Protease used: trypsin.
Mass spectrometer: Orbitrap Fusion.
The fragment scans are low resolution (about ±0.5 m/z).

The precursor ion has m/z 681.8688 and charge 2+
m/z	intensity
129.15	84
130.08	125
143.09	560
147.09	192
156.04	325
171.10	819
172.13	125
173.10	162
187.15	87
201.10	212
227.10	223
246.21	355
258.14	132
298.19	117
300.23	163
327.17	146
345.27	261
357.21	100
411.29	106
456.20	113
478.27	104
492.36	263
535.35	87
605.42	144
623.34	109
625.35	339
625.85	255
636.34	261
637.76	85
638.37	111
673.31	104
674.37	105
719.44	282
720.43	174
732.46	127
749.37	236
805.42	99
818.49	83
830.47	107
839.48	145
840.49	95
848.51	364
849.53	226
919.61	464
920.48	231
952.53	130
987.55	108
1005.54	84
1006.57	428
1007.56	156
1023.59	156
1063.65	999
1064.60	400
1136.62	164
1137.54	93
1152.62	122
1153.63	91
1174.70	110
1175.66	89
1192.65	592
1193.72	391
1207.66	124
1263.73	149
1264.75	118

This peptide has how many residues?
A total of 13 residues.

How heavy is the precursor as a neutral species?
Neutral mass: 1361.723 Da; formula: (m/z − 1.00728) × 2.

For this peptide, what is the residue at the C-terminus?
That is lysine (K).

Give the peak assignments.
147.09 = y1 +K | 246.21 = y2 +V | 345.27 = y3 +V | 492.36 = y4 +F | 605.42 = y5 +I | 719.44 = y6 +N | 848.51 = y7 +E | 919.61 = y8 +A | 1006.57 = y9 +S | 1063.65 = y10 +G | 1192.65 = y11 +E | 1263.73 = y12 +A | 171.10 = b2 +VA | 300.23 = b3 +E | 357.21 = b4 +G | 129.15 = y1-H2O | 130.08 = y1-NH3 | 327.17 = y3-H2O | 830.47 = y7-H2O | 143.09 = a2 | 849.53 = y7 M+1 | 920.48 = y8 M+1 | 1007.56 = y9 M+1 | 1064.60 = y10 M+1 | 1193.72 = y11 M+1 | 1264.75 = y12 M+1

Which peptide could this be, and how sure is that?
VAEGSAENIFVVK (confidence 0.99)

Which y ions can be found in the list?
y1, y2, y3, y4, y5, y6, y7, y8, y9, y10, y11 and y12.

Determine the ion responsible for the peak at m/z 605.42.
m/z 605.42 represents y5, namely the last 5 residues (IFVVK), charge 1+.